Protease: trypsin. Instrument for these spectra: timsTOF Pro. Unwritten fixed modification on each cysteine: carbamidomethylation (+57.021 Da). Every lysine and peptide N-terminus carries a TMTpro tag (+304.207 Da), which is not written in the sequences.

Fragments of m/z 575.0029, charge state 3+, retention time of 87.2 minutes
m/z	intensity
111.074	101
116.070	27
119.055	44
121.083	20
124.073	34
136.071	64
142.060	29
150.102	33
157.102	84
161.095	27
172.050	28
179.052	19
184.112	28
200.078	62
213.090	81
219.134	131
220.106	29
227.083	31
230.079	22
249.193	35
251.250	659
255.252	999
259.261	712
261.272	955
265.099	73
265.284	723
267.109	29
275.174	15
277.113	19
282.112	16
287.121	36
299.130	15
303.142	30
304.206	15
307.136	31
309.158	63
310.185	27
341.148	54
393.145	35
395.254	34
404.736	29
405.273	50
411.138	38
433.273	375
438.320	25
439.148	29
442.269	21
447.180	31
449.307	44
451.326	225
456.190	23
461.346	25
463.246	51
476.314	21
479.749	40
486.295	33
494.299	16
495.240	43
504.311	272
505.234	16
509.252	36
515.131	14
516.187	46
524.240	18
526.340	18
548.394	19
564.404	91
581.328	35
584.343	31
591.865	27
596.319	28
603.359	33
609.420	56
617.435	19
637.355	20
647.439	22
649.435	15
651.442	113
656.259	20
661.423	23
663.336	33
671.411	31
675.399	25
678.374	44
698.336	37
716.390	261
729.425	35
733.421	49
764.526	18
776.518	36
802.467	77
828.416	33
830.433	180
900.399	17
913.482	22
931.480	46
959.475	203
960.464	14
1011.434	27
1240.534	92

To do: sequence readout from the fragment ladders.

Precursor at m/z 575.0029 and 3+, hence neutral mass 1721.987 Da.

y series, read from the C-terminus, starting from water plus a proton (19.018):
y2 564.404: +545.386 = a gap that could be K(+304.21) + L/I
y3 651.442: +87.038 = S
y4 764.526: +113.084 = L/I
Mass difference, last y ion to MH+: 958.47 = a gap (residues unknown)

b series read N-terminus first; origin at a proton (1.007):
b1 433.273: +432.266 = Q with the terminal +304.21
b2 504.311: +71.038 = A
b4 716.390: +212.079 = a gap that could be D + P
b5 830.433: +114.043 = N
b6 959.475: +129.042 = E

Putting the steps together: QA(212.079 Da)NELS(545.386 Da). This is not a full sequence. I and L are not distinguished.

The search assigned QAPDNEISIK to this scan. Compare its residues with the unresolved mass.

212.079 = PD (calculated 212.080)
545.386 = IK[+304.2071] (calculated 545.386)
Calculated mass 1721.981 Da; observed 1721.987 Da.

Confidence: near certain
Annotated peaks: 564.404 (y(2)) | 651.442 (y(3)) | 764.526 (y(4)) | 433.273 (b(1)) | 504.311 (b(2)) | 716.390 (b(4)) | 830.433 (b(5)) | 959.475 (b(6)) | 637.355 (y(9)-NH3++) | 486.295 (b(2)-H2O) | 476.314 (a(2)) | 931.480 (a(6))